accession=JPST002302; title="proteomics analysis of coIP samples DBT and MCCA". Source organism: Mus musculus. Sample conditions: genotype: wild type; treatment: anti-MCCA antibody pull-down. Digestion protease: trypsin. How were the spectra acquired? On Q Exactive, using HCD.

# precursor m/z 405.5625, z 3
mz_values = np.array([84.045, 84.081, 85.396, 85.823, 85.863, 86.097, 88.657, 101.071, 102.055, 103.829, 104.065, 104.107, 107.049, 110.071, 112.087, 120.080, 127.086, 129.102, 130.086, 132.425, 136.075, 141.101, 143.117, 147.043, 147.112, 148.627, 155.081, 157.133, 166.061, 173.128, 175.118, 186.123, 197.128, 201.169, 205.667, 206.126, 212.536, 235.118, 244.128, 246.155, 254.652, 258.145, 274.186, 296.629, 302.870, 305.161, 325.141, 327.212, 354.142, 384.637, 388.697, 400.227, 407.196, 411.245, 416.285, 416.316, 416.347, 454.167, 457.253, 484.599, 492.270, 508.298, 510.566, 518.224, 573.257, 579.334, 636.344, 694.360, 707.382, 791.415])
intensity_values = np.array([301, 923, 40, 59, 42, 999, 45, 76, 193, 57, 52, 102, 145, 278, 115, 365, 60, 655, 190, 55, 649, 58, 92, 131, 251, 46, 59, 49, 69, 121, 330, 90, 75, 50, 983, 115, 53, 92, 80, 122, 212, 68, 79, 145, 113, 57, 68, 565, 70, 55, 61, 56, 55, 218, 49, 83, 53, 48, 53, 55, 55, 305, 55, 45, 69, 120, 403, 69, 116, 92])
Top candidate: RLGPPDAPHVR
Conf.: 99%
PTMs: none
Elemental formula: C53H87N19O14
Share of listed intensity explained: 35%
From protein: Obscurin (Obscn, A2AAJ9)
Species: Mus musculus
Precursor neutral mass: 1213.666 Da
Stretches of unproven order: R1-G3
What each peak is:
86.097,immonium L/I
110.071,immonium H
112.087,immonium R-NH3
127.086,b2-NH3²⁺
175.118,y1
206.126,y3²⁺
254.652,y4²⁺
274.186,y2
327.212,b3
411.245,y3
508.298,y4
579.334,y5
636.344,b6
694.360,y6
707.382,b7
791.415,y7